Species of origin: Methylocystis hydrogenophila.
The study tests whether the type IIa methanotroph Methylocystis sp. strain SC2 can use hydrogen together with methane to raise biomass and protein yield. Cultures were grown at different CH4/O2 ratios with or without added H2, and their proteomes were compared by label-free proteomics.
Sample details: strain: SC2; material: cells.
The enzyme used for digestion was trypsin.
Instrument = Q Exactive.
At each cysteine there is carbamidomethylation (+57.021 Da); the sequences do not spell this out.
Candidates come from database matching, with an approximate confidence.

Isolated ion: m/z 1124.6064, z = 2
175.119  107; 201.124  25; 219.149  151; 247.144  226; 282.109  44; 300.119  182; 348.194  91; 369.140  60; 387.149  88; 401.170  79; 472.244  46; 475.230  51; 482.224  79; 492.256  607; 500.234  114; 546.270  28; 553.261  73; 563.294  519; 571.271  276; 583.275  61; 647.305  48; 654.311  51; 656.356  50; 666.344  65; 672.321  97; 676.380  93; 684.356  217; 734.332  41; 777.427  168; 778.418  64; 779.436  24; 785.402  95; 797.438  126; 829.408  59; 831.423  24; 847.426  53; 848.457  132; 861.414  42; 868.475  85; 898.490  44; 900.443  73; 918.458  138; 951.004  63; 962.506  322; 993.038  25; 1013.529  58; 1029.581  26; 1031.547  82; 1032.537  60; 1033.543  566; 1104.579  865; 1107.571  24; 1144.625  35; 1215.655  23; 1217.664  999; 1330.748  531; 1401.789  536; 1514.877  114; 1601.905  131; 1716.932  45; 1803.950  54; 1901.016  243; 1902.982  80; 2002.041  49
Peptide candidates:
1. FVTPSDSLAILAANATIAPGYR	0.99
Modified residues: none
Molecular formula: C102H162N26O31
Theoretical neutral mass: 2247.1899 Da
Matched intensity: 84%
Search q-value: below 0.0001
Measured neutral mass: 2247.198 Da
Order not fixed by the main ion series: F1-V2, P19-Y21
Peak annotations: 175.119 (y1+), 492.256 (y4+), 563.294 (y5+), 676.380 (y6+), 777.427 (y7+), 848.457 (y8+), 962.506 (y9+), 1033.543 (y10+), 1104.579 (y11+), 1217.664 (y12+), 1330.748 (y13+), 1401.789 (y14+), 1514.877 (y15+), 1601.905 (y16+), 1716.932 (y17+), 1803.950 (y18+), 1901.016 (y19+), 951.004 (y19++), 2002.041 (y20+), 247.144 (b2+), 348.194 (b3+), 647.305 (b6+), 734.332 (b7+), 847.426 (b8+), 918.458 (b9+), 1031.547 (b10+), 1144.625 (b11+), 1215.655 (b12+), 475.230 (y4-NH3+), 546.270 (y5-NH3+), 829.408 (b8-H2O+), 900.443 (b9-H2O+), 1013.529 (b10-H2O+), 219.149 (a2+), 201.124 (internal VT), 282.109 (internal PSD-H2O), 300.119 (internal PSD), 387.149 (internal PSDS), 401.170 (internal TPSD), 500.234 (internal PSDSL), 571.271 (internal PSDSLA)